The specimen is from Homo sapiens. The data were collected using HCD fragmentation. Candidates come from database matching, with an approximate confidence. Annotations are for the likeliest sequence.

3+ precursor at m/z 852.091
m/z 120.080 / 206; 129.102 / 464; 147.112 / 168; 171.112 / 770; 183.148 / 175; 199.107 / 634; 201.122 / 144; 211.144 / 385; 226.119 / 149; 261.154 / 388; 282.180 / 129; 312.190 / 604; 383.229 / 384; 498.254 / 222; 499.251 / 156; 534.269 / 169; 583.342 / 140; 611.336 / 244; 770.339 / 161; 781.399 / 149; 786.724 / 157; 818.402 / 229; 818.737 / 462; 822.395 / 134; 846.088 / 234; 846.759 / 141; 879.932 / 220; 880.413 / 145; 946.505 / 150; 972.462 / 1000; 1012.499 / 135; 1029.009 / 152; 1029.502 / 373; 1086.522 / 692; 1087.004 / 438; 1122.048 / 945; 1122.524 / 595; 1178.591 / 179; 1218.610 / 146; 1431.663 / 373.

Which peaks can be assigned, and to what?
147.112 y1, 261.154 y2, 534.269 y4, 946.505 y8, 1431.663 y12, 879.932 y15++, 972.462 y17++, 1029.009 y18++, 1086.522 y19++, 1122.048 y20++, 1178.591 y21++, 199.107 b2, 312.190 b3, 383.229 b4, 498.254 b5, 611.336 b6, 129.102 y1-H2O, 1218.610 y22-NH3++, 171.112 a2, 583.342 a6, 846.088 precursor-H2O+++, 183.148 internal-PL-CO, 211.144 internal-PL, 282.180 internal-PLA

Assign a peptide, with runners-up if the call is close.
TPLADLGQDVIC[Carbamidomethyl]SHTEGLIC[Carbamidomethyl]LNK - very high, 99%

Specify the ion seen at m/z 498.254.
m/z 498.254, ion b5, the first 5 residues (TPLAD), charge 1+.

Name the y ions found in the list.
y1, y2, y4, y8, y12, y15, y17, y18, y19, y20 and y21.

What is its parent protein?
Mucin-5AC (MUC5AC, P98088), residues 1632 to 1654.